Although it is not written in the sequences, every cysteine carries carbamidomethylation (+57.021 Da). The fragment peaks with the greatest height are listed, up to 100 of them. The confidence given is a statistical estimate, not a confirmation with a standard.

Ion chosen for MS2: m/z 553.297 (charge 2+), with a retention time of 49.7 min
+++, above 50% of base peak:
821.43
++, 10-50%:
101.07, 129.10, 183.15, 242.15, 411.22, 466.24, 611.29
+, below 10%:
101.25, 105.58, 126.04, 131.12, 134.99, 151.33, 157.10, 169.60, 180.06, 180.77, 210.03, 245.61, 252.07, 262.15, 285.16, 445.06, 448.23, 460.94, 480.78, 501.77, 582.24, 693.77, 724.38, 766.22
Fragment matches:
ion	m/z
y2 +SR	262.15
y3 +W	448.23
y4 +Y	611.29
y5 +I	724.38
y6 +P	821.43
y6^2	411.22
b1 +[Carbamyl]-L	157.10
b2 +Q	285.16
y7-18^2	466.24
a1	129.10
immonium Q	101.07
Putative peptide: [Carbamyl]-LQPIYWSR - 0.99
Calculated monoisotopic mass: 1104.5716 Da
Taxon: Homo sapiens
Neutral mass: 1104.579 Da

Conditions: The sample comes from Homo sapiens. Recorded for this sample: strain: U2OS; material: cells; method: Q Exactive HF; fraction: F5. Digestion enzyme: trypsin. Peptides were fragmented with HCD.